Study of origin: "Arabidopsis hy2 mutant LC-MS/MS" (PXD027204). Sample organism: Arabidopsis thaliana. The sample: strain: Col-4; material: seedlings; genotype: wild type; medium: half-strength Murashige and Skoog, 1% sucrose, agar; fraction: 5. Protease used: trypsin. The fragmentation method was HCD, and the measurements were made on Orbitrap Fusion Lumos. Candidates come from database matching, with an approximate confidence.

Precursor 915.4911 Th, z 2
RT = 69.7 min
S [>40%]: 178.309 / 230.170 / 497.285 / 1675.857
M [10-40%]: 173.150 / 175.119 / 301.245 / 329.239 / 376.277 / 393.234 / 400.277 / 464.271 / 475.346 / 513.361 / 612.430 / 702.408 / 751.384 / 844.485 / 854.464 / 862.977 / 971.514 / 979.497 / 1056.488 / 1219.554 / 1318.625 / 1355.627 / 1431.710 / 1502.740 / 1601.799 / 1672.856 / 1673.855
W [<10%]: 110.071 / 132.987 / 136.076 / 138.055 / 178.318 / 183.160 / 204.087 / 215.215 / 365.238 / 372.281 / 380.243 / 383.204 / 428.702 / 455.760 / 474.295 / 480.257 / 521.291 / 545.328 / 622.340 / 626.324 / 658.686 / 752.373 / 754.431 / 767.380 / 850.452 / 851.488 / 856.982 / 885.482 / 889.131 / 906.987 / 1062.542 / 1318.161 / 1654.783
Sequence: (tmt)-YAGTEVEFNDVK(tmt)
Estimated confidence: almost certain, 99%
Calculated mass: 1828.9613 Da
Precursor error: +3.5 ppm
Share of listed intensity explained: 26%
From protein: 20 kDa chaperonin, chloroplastic (CPN20, O65282)
Location: 128-139
Protein's organism: Arabidopsis thaliana
Assignments: cleaved tag 230.170, y1 376.277, y2 475.346, b5 751.384, b1 393.234, b7 979.497, b2 464.271, b10 1355.627, b4 622.340, a1 365.238, b6 850.452, y5 851.488, immonium Y 136.076, b3 521.291
Apparently also in the isolation window: (tmt)-VALVYGQMNEPPGAR (2+), giving y1 175.119, b2 400.277, y5 497.285, b3 513.361, b4 612.430, y6 626.324, y10 1056.488, y11 1219.554, y12 1318.625, y13 1431.710, y14 1502.740